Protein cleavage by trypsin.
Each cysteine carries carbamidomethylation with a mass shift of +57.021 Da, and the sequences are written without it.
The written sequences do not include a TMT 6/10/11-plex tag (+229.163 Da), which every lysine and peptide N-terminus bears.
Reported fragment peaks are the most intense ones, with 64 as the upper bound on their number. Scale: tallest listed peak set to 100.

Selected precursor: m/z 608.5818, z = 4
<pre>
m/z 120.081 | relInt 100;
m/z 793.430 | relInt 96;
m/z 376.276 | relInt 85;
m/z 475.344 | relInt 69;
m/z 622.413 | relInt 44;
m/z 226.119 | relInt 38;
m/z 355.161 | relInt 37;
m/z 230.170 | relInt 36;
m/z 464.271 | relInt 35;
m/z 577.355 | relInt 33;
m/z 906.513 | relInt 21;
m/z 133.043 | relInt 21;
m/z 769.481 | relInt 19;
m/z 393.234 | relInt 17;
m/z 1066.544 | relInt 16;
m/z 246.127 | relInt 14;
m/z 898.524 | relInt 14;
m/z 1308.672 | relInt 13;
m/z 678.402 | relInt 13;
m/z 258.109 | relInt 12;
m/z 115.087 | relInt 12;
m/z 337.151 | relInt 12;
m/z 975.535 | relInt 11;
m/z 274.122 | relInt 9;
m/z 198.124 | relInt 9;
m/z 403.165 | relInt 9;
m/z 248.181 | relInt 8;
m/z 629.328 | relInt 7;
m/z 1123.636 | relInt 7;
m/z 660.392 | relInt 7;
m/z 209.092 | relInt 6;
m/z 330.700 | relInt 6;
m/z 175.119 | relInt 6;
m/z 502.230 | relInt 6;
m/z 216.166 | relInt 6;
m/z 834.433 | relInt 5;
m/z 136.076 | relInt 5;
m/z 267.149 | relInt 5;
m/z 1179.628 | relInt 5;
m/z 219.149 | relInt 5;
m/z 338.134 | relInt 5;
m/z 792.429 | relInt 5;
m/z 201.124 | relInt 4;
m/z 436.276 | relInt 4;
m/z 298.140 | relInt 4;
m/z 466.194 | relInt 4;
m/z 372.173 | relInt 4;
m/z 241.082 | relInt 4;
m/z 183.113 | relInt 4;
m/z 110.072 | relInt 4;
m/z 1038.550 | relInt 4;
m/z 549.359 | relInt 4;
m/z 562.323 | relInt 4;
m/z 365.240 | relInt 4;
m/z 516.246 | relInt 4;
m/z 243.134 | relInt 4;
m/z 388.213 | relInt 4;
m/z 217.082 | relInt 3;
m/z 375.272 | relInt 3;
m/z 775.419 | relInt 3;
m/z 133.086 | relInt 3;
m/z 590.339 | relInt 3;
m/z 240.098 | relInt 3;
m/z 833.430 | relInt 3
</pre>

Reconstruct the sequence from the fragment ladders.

The precursor at m/z 608.5818, charge 4+, has a neutral mass of 2430.298 Da.

y ions in order from the C-terminus, measured from water plus a proton (19.018):
y1 376.276: +357.258 = K(+229.16)
y2 475.344: +99.068 = V
y3 622.413: +147.069 = F
y4 769.481: +147.068 = F
y5 898.524: +129.043 = E
y7 1123.636: +225.112 = tentatively P + Q, order unknown
Subtract the last y ion from the whole peptide (MH+): 1307.67 = a gap (residues unknown)

b fragments, read from the N-terminus, starting with one proton (1.007):
b1 393.234: +392.227 = Y with the terminal +229.16
b2 464.271: +71.037 = A
b3 577.355: +113.084 = L/I
b4 678.402: +101.047 = T
b5 793.430: +115.028 = D
b6 906.513: +113.083 = L/I
b7 1066.544: +160.031 = C(+57.02)
b8 1179.628: +113.084 = L/I
b9 1308.672: +129.044 = E

From these steps alone: YALTDLCLE<225.112>EFFVK. L = Leu or Ile.

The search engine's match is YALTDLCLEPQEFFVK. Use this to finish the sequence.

- PQ: calculated 225.111, observed 225.112
The peptide's calculated mass is 2430.291 Da.

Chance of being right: 99%
Annotation: imm(F) (120.081); b5 (793.430); y1 (376.276); y2 (475.344); y3 (622.413); internal PQ (226.119); internal EPQ (355.161); intact tag (230.170); b2 (464.271); b3 (577.355); b6 (906.513); imm(C(cam)) (133.043); y4 (769.481); b1 (393.234); b7 (1066.544); internal LC-CO (246.127); y5 (898.524); b9 (1308.672); b4 (678.402); internal QE (258.109); internal EPQ-H2O (337.151); internal LC (274.122); internal PQ-CO (198.124); internal CLE (403.165); y7 (1123.636); b4-H2O (660.392); internal DLCL (502.230); imm(Y) (136.076); b8 (1179.628); a2 (436.276); a7 (1038.550); a3 (549.359); y7++ (562.323); a1 (365.240); internal LCLE (516.246); internal LE (243.134); internal TD (217.082); b5-H2O (775.419); internal QE-H2O (240.098)